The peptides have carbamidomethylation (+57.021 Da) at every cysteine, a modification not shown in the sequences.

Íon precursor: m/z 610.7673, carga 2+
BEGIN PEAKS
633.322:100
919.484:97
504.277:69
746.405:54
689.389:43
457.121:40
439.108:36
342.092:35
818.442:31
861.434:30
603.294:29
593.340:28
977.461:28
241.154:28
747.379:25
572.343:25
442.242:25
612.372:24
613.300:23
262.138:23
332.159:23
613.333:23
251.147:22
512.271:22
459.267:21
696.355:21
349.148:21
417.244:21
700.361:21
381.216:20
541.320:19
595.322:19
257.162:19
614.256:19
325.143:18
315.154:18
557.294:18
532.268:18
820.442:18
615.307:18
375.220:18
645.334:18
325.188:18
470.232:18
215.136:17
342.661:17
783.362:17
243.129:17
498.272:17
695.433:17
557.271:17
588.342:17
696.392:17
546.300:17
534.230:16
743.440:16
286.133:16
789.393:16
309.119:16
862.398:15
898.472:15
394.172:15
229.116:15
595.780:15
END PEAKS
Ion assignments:
b3-H2O 342.092
y3 417.244
b4-H2O 457.121
y4 504.277
y5-H2O 615.307
y5 633.322
y6 746.405
y7 861.434
Shortlist:
  EDDDLESLER	0.99
Modified residues: none
Elemental formula: C48H77N13O24
Precursor error: -0.3 ppm
Backbone bonds with an ion: 5 of 9

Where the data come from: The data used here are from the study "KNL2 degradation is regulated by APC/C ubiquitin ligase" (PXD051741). The specimen is from Arabidopsis thaliana. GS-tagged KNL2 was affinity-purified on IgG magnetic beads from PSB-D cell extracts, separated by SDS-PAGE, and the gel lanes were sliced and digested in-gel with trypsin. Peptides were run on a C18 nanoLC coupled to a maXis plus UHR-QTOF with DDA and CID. Recorded for this sample: extract: IgG bead affinity purification, in-gel tryptic digest. Protease: trypsin. Spectra from maXis.